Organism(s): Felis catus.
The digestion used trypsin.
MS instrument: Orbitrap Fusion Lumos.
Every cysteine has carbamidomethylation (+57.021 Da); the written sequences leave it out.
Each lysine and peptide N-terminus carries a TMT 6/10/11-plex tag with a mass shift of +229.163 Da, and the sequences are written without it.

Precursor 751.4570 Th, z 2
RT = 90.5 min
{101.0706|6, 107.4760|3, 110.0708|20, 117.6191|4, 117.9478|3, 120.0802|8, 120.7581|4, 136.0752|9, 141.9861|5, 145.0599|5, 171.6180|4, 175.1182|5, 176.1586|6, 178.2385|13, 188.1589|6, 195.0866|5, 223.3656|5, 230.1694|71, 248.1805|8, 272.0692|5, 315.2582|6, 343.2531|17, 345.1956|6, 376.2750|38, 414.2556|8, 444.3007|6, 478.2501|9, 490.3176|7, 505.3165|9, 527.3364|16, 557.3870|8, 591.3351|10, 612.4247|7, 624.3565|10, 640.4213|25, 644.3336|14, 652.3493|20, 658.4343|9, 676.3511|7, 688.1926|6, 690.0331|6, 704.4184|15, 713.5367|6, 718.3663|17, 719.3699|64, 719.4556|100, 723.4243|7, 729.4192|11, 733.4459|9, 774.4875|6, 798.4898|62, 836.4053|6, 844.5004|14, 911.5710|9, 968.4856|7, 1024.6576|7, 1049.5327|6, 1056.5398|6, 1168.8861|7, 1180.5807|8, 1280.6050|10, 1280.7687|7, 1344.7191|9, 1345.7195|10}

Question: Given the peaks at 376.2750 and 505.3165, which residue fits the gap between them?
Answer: Gap 129.0415: glutamate (E), residue mass 129.0426.

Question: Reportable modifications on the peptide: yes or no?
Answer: The answer is yes: oxidation on M1.

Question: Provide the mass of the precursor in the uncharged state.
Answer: By the relation M = (m/z − 1.00728) × 2, M is 1500.899 Da.

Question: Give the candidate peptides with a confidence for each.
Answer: M[Oxidation]TILPPVEK [0.99]

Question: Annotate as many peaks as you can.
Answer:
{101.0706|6 ?, 107.4760|3 ?, 110.0708|20 ?, 117.6191|4 ?, 117.9478|3 ?, 120.0802|8 ?, 120.7581|4 ?, 136.0752|9 ?, 141.9861|5 ?, 145.0599|5 ?, 171.6180|4 ?, 175.1182|5 ?, 176.1586|6 ?, 178.2385|13 ?, 188.1589|6 ?, 195.0866|5 ?, 223.3656|5 ?, 230.1694|71 cleaved tag, 248.1805|8 ?, 272.0692|5 ?, 315.2582|6 ?, 343.2531|17 ?, 345.1956|6 ?, 376.2750|38 y1, 414.2556|8 b2-CH4SO, 444.3007|6 ?, 478.2501|9 b2, 490.3176|7 ?, 505.3165|9 y2, 527.3364|16 b3-CH4SO, 557.3870|8 ?, 591.3351|10 b3, 612.4247|7 ?, 624.3565|10 ?, 640.4213|25 b4-CH4SO, 644.3336|14 ?, 652.3493|20 ?, 658.4343|9 ?, 676.3511|7 ?, 688.1926|6 ?, 690.0331|6 ?, 704.4184|15 b4, 713.5367|6 ?, 718.3663|17 ?, 719.3699|64 ?, 719.4556|100 p-CH4SO^2, 723.4243|7 ?, 729.4192|11 ?, 733.4459|9 ?, 774.4875|6 ?, 798.4898|62 y5, 836.4053|6 ?, 844.5004|14 ?, 911.5710|9 y6, 968.4856|7 ?, 1024.6576|7 y7, 1049.5327|6 ?, 1056.5398|6 ?, 1168.8861|7 ?, 1180.5807|8 ?, 1280.6050|10 ?, 1280.7687|7 ?, 1344.7191|9 ?, 1345.7195|10 ?}

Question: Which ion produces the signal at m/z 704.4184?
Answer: m/z 704.4184 = b4; the first 4 residues (MTIL), charge 1+.